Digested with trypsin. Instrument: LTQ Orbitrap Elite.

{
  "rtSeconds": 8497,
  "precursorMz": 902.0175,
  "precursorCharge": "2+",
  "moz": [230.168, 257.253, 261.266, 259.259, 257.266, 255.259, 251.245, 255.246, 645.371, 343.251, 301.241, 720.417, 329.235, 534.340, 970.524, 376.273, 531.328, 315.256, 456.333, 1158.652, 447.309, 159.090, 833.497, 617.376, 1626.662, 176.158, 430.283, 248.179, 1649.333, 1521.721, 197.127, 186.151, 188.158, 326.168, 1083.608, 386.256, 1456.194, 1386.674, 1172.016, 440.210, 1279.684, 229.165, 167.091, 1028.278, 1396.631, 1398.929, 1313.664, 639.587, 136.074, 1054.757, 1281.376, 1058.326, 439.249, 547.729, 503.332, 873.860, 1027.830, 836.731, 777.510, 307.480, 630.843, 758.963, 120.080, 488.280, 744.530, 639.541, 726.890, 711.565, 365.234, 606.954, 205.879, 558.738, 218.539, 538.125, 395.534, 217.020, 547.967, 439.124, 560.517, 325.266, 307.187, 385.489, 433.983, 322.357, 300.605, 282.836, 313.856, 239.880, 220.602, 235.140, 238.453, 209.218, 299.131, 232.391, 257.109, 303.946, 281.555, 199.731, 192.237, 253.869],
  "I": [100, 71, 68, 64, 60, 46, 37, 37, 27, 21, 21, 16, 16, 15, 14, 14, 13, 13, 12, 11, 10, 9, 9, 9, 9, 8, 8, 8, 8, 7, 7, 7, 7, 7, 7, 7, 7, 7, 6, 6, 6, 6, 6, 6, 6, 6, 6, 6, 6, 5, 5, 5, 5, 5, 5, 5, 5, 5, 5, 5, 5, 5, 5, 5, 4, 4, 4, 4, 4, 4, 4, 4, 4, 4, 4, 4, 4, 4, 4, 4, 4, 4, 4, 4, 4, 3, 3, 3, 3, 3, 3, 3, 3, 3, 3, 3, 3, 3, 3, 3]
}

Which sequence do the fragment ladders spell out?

Taking the precursor at m/z 902.0175 with its charge of 2+, we get a neutral mass of 1802.020 Da.

y-ion series, C-terminus onward, starting at 19.018 (water plus a proton):
y1 376.273: +357.255 = K(+229.16)
y2 447.309: +71.036 = A
y3 534.340: +87.031 = S
y4 720.417: +186.077 = W
y5 833.497: +113.080 = L/I
y 1158.652: +325.155 = a stretch of undetermined residues
Remainder from the last y ion to MH+: 644.38 = a stretch of undetermined residues

b series from the N-terminal end, starting value H+ (1.007):
b1 329.235: +328.228 = V with the terminal +229.16
b2 430.283: +101.048 = T
b3 531.328: +101.045 = T
b4 645.371: +114.043 = N
b 970.524: +325.153 = a stretch of undetermined residues
b 1083.608: +113.084 = L/I

What the steps support is [+229.1629]-VTTN[325.153]LWSAK[+229.1629]; they leave the rest open. Each L may be isoleucine.

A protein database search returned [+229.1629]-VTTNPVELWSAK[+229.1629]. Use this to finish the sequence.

325.153: PVE, 325.164 by calculation
The peptide's calculated mass is 1802.034 Da.

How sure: near certain, 99%
Marked peaks: 376.273 -> y1 +K[+229.1629], 447.309 -> y2 +A, 534.340 -> y3 +S, 720.417 -> y4 +W, 833.497 -> y5 +L, 1158.652 -> y8 +PVE, 329.235 -> b1 +[+229.1629]-V, 430.283 -> b2 +T, 531.328 -> b3 +T, 645.371 -> b4 +N, 970.524 -> b7 +PVE, 1083.608 -> b8 +L, 301.241 -> a1, 503.332 -> a3, 617.376 -> a4, 159.090 -> W immonium, 230.168 -> whole tag